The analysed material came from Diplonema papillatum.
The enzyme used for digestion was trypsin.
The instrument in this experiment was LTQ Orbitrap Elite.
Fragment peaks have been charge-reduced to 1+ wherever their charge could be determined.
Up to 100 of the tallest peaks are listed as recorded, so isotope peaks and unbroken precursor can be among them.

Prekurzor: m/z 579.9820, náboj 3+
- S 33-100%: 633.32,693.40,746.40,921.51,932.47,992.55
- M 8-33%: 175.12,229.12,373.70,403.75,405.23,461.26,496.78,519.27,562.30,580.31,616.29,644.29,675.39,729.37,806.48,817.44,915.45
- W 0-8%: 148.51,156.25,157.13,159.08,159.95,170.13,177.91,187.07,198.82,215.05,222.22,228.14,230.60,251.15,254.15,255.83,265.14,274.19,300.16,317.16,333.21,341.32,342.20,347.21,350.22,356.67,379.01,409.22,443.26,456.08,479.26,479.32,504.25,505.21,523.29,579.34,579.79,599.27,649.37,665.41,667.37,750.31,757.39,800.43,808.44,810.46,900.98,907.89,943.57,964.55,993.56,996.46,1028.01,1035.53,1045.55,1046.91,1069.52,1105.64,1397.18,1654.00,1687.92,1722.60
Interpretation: unknown